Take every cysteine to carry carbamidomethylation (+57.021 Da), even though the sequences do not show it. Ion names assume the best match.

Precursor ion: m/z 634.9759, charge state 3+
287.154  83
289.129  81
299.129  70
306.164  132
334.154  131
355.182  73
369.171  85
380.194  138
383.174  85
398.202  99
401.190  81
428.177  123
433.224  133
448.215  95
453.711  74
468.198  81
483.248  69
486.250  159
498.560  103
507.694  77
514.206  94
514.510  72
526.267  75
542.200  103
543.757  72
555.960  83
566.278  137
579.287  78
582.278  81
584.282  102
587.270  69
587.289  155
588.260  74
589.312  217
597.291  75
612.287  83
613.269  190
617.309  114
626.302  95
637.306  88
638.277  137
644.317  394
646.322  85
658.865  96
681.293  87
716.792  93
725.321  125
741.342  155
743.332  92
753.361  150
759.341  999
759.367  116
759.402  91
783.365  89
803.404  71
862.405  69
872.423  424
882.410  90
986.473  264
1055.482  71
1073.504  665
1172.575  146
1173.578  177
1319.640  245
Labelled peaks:
486.250  y4
587.289  y5 +T
644.317  y6 +G
759.341  y7 +D
872.423  y8 +I
986.473  y9 +N
1073.504  y10 +S
1172.575  y11 +V
1319.640  y12 +F
753.361  y13++ +W
299.129  b4
398.202  b5 +V
584.282  b6 +W
626.302  y6-H2O
741.342  y7-H2O
1055.482  y10-H2O
380.194  b5-H2O
566.278  b6-H2O
334.154  internal WF
433.224  internal VWF
448.215  internal FVSN
617.309  internal PSVWF
1173.578  y11 isotope
Suggested sequence: GGPSVWFVSNIDGTHMAK (confident)
Mods: none; Calculated monoisotopic mass: 1901.9094 Da; Matched intensity: 57%; Cleavages seen: 11 of 17; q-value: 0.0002; Neutral mass: 1901.906 Da; Stretches of unproven order: G1-S4, H15-K18

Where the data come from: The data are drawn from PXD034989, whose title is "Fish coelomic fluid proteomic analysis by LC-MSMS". For digestion, trypsin was used. Which instrument? timsTOF Pro.